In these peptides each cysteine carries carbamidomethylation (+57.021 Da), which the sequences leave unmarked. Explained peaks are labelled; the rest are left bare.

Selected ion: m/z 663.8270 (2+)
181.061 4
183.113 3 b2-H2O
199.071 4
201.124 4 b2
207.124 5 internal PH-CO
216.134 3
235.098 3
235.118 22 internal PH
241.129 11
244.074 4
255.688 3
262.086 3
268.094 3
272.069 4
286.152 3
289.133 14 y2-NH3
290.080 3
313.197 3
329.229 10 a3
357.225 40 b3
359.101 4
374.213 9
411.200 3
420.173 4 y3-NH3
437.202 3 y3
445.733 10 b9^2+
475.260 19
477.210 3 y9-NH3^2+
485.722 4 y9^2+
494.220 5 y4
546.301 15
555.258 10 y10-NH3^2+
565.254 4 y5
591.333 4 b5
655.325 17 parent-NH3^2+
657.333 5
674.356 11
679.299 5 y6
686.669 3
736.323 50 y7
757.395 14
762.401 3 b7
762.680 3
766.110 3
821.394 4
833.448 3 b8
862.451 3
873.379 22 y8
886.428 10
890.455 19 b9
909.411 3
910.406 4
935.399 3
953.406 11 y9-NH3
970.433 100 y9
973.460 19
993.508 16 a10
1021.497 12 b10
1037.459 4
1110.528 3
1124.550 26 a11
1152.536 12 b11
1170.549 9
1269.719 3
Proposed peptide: VTRPHGNAGMMR
Probability: 0.99
Modified residues: none
Molecular formula: C53H91N21O15S2
Theoretical neutral mass: 1325.6445 Da
Precursor mass error: -3.8 ppm
Intensity explained: 68%
Cleavages seen: 10 of 11
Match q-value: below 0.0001
Stretches of unproven order: V1-T2

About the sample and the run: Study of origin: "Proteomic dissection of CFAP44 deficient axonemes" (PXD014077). The origin of the sample is Leishmania mexicana MHOM/GT/2001/U1103. Experimental condition: strain: MHOM/GT/2001/U1103 Cas9 T7; material: flagellar skeletons (axonemes) of promastigotes; genotype: parental (Cas9 T7); extract: detergent- and salt-insoluble flagellar skeleton fraction. The proteins were cleaved with trypsin. Fragmentation by HCD; spectra measured on Q Exactive.